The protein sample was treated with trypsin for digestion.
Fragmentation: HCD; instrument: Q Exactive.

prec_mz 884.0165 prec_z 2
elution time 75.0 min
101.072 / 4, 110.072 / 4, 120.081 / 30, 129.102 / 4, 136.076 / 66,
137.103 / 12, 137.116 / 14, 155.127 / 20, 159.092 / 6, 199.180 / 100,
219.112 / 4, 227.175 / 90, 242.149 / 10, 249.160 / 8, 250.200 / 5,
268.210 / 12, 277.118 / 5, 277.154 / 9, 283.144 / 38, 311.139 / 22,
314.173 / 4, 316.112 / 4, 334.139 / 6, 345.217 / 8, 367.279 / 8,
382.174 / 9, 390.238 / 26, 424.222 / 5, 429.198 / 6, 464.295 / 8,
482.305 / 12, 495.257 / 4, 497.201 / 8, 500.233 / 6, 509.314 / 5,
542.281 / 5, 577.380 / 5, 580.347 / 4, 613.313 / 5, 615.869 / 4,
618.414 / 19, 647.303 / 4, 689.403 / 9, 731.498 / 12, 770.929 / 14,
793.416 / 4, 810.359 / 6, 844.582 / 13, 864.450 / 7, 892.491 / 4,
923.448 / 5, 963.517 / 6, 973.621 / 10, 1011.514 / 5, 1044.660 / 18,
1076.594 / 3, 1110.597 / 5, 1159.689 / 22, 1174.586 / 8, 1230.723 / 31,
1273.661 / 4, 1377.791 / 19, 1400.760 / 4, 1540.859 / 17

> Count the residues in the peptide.
Length: 15 residues.

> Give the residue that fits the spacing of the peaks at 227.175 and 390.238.
The match is tyrosine (Y): gap 163.063, residue mass 163.063.

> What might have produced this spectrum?
  IIYFADAELLK(+8)DVLK(+8) [99%]

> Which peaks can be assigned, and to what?
120.081 = imm F; 136.076 = imm Y; 137.116 = y1-H2O; 155.127 = y1; 199.180 = a2; 219.112 = int. FA; 227.175 = b2; 249.160 = int. IY-CO; 250.200 = y2-H2O; 268.210 = y2; 277.154 = int. IY; 283.144 = int. YF-CO; 311.139 = int. YF; 316.112 = int. DAE; 334.139 = int. FAD; 367.279 = y3; 382.174 = int. YFA; 390.238 = b3; 424.222 = int. IYF; 429.198 = int. DAEL; 464.295 = y4-H2O; 482.305 = y4; 495.257 = int. IYFA; 497.201 = int. YFAD; 580.347 = y10^2+; 615.869 = y11^2+; 618.414 = y5; 689.403 = y12^2+; 731.498 = y6; 770.929 = y13^2+; 844.582 = y7; 923.448 = b8; 973.621 = y8; 1044.660 = y9; 1159.689 = y10; 1230.723 = y11; 1377.791 = y12; 1400.760 = b12; 1540.859 = y13